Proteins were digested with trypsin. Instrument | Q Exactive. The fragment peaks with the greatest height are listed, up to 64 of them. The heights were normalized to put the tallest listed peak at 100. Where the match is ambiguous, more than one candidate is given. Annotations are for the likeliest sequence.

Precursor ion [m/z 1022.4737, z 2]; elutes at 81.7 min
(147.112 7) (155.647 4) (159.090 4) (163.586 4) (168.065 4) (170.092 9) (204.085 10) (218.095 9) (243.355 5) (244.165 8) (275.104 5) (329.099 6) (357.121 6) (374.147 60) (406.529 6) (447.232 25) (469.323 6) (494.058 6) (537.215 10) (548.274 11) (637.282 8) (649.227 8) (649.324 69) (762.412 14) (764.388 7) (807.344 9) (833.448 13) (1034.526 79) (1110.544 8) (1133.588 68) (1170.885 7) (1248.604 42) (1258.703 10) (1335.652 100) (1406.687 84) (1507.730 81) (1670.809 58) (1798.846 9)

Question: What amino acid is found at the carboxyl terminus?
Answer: The residue is arginine (R).

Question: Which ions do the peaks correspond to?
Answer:
218.095 → a2
357.121 → b3-NH3
374.147 → b3
447.232 → y4
537.215 → b4
548.274 → y5
649.324 → y6
762.412 → y7
833.448 → y8
1034.526 → y10
1133.588 → y11
1248.604 → y12
1335.652 → y13
1406.687 → y14
1507.730 → y15
1670.809 → y16
1798.846 → y17

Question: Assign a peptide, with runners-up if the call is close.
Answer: NMQYTASDVSNAITTGQSR 0.99

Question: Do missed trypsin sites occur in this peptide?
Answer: Zero.

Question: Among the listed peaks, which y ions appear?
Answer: y4, y5, y6, y7, y8, y10, y11, y12, y13, y14, y15, y16 and y17.